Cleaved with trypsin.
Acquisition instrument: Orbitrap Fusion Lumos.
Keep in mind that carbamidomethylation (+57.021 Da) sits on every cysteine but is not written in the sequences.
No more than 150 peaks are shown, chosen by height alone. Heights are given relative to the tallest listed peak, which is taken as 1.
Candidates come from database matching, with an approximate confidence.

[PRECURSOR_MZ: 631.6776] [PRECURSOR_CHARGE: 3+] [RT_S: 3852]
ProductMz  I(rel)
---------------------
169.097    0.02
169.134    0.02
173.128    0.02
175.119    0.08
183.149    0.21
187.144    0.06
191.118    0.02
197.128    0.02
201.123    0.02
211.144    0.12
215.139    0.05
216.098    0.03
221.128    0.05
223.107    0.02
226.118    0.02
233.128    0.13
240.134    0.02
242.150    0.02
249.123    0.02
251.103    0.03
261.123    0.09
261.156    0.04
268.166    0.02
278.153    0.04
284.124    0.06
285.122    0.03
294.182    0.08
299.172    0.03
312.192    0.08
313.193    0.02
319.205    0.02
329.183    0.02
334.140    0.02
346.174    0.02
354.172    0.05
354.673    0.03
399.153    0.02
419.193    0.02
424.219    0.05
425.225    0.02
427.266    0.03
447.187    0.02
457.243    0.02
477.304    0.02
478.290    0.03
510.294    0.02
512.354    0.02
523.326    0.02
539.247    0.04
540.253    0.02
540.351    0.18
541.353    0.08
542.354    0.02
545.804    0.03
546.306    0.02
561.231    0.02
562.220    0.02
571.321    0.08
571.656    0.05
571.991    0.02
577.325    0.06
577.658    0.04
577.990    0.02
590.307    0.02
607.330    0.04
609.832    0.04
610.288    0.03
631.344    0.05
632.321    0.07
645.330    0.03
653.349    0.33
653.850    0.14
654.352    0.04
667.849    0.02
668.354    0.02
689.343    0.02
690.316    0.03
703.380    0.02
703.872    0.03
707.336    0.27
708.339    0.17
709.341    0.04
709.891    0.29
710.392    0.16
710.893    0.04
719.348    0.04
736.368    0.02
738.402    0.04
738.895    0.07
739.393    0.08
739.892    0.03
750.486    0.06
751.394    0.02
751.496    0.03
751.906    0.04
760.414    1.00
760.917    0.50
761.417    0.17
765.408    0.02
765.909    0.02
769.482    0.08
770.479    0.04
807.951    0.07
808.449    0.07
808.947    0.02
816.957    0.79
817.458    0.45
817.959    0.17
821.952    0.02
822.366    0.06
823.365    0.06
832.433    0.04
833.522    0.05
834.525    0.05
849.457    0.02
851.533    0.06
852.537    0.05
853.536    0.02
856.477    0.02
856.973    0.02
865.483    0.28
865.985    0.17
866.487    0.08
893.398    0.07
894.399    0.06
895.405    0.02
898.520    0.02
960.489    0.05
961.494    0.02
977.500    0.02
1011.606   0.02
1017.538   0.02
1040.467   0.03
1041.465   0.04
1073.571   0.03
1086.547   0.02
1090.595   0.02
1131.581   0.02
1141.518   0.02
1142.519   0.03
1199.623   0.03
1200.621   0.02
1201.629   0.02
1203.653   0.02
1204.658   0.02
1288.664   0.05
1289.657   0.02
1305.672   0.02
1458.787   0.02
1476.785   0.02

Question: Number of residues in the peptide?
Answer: Its length is 15 residues.

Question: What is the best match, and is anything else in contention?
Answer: YPLTISQLQIEEFRR (90%)

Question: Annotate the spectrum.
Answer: int(IS-CO) at 173.128 | y1 at 175.119 | int(PL-CO) at 183.149 | int(LT-CO) at 187.144 | int(LT-H2O) at 197.128 | int(IS) at 201.123 | int(PL) at 211.144 | int(LT) at 215.139 | int(SQ) at 216.098 | a2 at 233.128 | int(QL) at 242.150 | b2 at 261.123 | int(PLT-H2O) at 294.182 | int(PLT) at 312.192 | int(PLT) isotope at 313.193 | int(ISQ) at 329.183 | b4-H2O at 457.243 | y3 at 478.290 | y8++ at 545.804 | y8++ isotope at 546.306 | y14+++ at 577.325 | y14+++ isotope at 577.658 | y14+++ 2nd isotope at 577.990 | y4-NH3 at 590.307 | y4 at 607.330 | y9++ at 609.832 | y10++ at 653.349 | y10++ isotope at 653.850 | y10++ 2nd isotope at 654.352 | y11++ at 709.891 | y11++ isotope at 710.392 | y11++ 2nd isotope at 710.893 | y5-NH3 at 719.348 | y5 at 736.368 | y12-NH3++ at 751.906 | y12++ at 760.414 | y12++ isotope at 760.917 | y12++ 2nd isotope at 761.417 | y13-H2O++ at 807.951 | y13-H2O++ isotope at 808.449 | y13-H2O++ 2nd isotope at 808.947 | y13++ at 816.957 | y13++ isotope at 817.458 | y13++ 2nd isotope at 817.959 | y6-NH3 at 832.433 | y6 at 849.457 | y14-H2O++ at 856.477 | y14-H2O++ isotope at 856.973 | y14++ at 865.483 | y14++ isotope at 865.985 | y14++ 2nd isotope at 866.487 | y7-NH3 at 960.489 | y7-NH3 isotope at 961.494 | y8-NH3 at 1073.571 | y8 at 1090.595 | y10-NH3 at 1288.664 | y10-NH3 isotope at 1289.657
Probably co-isolated: KQGLLPLTFADPADYNK (3+, m/z 631.00): y2 at 261.156 | y3 at 424.219 | b4 at 427.266 | y4 at 539.247 | b5 at 540.351 | y6 at 707.336 | b7 at 750.486 | y7 at 822.366 | b8 at 851.533 | y8 at 893.398 | y9 at 1040.467 | y10 at 1141.518